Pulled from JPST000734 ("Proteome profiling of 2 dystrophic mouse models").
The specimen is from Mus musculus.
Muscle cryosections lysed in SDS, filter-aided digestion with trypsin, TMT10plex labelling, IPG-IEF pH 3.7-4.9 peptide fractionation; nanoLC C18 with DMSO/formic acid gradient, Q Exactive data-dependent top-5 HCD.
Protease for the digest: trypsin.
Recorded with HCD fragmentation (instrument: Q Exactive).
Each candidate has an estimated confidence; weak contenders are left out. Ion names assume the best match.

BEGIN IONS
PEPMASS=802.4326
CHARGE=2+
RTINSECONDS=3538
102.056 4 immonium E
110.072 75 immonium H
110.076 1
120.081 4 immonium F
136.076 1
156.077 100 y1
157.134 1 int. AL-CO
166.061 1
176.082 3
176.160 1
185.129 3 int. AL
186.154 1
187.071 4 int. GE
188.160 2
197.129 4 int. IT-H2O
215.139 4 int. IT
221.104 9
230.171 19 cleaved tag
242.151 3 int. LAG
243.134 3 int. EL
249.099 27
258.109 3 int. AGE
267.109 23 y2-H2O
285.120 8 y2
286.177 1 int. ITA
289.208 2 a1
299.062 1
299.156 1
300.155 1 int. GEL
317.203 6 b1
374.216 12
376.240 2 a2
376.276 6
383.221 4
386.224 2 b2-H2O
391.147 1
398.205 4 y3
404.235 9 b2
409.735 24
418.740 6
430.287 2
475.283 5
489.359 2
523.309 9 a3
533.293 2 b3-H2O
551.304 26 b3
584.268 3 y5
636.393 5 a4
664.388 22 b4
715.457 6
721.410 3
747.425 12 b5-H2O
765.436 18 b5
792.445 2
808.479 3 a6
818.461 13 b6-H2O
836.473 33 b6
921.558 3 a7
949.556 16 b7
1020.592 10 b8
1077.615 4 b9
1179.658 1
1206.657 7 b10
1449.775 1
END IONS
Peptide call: (tmt)-SSFITALAGELEH
Posterior probability: 99%
Modifications: a TMT 6/10/11-plex tag on the N-terminus | Monoisotopic mass: 1602.8456 Da | Explained intensity: 79% | Bond coverage: 12 of 12 | Taxon: Mus musculus | Observed mass: 1602.851 Da | Termini: one end was not made by the enzyme